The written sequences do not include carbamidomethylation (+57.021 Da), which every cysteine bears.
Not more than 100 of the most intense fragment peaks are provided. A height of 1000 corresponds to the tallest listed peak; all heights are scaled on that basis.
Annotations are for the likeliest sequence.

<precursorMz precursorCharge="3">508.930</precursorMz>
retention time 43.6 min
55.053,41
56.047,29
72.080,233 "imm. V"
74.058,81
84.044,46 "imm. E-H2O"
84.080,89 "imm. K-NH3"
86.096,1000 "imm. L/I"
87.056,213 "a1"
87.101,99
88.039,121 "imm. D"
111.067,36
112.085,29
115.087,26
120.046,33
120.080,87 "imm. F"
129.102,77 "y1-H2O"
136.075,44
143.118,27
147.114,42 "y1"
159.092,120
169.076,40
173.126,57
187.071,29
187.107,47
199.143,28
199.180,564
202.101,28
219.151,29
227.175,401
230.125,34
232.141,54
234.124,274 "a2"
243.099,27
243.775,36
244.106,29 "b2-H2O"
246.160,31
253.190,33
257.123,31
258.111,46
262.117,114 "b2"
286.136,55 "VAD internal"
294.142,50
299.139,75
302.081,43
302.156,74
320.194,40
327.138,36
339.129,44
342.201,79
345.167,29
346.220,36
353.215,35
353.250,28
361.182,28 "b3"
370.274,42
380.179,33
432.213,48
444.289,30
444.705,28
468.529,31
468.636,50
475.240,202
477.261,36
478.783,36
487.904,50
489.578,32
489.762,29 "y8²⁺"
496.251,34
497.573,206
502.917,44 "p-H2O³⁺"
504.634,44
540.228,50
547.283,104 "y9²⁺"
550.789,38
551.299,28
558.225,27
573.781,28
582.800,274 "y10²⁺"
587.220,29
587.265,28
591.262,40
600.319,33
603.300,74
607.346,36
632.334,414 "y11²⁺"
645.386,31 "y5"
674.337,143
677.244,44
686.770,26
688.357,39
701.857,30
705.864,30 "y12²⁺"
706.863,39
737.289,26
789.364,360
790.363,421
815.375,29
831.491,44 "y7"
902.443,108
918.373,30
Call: NFVADM(+15.99)SVEQLKK
ID confidence: firm, 99%
Alternatives: -
Modifications: oxidation on M6 | Molecular formula: C66H109N17O22S | Calculated monoisotopic mass: 1523.7654 Da | Explained intensity: 39% | Bond coverage: 8 of 12 | Protein match: Large ribosomal subunit protein uL11 (rplK, I3R886) | Position in protein: 91-103 | Neutral mass: 1523.768 Da | Order not fixed by the main ion series: S7-V8, E9-K12

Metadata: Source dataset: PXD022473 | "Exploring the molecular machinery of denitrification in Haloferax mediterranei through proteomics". Sample origin: Haloferax mediterranei ATCC 33500. For digestion, trypsin was used. These are CID spectra.